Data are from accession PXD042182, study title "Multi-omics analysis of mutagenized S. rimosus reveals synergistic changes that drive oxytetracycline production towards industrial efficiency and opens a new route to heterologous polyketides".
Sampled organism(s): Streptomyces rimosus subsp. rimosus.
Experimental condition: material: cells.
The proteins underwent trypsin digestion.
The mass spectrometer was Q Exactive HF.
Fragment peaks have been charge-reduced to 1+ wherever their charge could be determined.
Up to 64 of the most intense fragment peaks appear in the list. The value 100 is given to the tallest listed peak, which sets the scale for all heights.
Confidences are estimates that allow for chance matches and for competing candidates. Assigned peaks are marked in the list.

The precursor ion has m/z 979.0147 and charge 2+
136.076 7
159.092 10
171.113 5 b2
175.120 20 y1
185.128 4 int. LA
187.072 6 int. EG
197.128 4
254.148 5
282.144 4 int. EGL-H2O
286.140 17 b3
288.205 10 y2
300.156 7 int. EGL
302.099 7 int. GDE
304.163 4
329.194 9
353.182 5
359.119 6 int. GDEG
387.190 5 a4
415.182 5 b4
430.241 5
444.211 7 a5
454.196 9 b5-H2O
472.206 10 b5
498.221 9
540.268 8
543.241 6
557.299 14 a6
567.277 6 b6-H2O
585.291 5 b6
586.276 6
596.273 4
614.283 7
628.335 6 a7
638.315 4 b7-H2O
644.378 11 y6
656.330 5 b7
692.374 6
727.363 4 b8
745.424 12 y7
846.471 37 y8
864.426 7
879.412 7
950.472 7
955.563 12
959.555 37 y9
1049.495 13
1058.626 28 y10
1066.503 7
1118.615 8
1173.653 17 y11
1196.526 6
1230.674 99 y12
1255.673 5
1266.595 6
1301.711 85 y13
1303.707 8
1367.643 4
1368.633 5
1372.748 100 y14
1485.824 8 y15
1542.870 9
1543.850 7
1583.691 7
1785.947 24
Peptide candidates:
1) LGDEGLAAGDVITTGGLELR	99%
Modifications: none; Matched intensity: 72%; Backbone bonds with an ion: 15 of 19; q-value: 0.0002; Observed mass: 1956.015 Da